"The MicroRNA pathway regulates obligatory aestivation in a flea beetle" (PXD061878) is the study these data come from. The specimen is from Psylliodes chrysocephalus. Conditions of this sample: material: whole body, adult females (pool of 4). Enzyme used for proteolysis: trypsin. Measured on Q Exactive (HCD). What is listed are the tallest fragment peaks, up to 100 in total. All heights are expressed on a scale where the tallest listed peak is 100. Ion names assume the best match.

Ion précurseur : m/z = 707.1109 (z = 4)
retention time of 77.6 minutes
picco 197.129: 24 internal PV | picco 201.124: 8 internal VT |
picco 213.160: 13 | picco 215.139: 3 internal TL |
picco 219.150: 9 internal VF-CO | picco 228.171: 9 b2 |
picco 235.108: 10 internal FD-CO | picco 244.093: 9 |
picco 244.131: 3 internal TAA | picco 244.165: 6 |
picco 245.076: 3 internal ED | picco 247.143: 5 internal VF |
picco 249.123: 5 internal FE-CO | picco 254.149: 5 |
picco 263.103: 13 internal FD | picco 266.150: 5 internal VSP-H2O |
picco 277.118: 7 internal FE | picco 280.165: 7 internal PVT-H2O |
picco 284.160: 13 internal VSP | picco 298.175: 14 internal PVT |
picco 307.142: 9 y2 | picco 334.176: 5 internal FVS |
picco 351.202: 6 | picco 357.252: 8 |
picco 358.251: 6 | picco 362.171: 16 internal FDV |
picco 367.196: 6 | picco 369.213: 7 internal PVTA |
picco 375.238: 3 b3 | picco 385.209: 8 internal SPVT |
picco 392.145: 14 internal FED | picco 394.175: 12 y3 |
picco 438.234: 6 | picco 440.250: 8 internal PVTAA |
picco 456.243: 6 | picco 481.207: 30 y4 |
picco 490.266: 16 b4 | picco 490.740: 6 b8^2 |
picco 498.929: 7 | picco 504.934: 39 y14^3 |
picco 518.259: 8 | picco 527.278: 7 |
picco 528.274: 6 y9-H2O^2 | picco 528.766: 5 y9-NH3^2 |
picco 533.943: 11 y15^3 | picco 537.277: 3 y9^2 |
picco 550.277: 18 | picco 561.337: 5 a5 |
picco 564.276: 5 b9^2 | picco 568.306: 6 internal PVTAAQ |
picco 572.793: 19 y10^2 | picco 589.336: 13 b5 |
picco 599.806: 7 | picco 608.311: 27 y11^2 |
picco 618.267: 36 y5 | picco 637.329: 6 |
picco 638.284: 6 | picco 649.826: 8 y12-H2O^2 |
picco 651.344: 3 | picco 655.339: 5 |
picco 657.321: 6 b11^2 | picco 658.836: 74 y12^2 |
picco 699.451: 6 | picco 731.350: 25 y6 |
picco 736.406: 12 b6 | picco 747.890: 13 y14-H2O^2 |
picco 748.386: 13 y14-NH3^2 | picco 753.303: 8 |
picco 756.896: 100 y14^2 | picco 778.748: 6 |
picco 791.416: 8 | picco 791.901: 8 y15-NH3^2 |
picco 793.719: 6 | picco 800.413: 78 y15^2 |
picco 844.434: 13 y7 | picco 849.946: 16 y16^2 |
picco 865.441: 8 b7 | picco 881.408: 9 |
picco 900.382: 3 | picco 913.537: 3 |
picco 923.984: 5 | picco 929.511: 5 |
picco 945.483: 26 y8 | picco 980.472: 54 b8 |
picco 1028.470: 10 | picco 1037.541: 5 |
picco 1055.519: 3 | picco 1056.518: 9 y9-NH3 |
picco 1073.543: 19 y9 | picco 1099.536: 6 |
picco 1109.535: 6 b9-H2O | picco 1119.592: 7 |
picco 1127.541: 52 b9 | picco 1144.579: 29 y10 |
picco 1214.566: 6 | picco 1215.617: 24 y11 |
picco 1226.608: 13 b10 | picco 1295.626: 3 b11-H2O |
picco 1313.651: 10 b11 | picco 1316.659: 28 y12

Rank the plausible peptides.
- VKFDVFEDFVSPVTAAQTLLHSSC[Carbamidomethyl]K (confidence 99%)

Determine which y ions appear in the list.
y2, y3, y4, y5, y6, y7, y8, y9, y10, y11, y12, y14, y15 and y16.

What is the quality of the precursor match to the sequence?
The expected m/z is 707.1099, making the error +1.4 ppm.

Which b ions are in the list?
b2, b3, b4, b5, b6, b7, b8, b9, b10 and b11.

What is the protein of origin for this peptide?
Importin N-terminal domain-containing protein (PSYICH_LOCUS637, A0A9P0G7Q8), residues 378 to 402.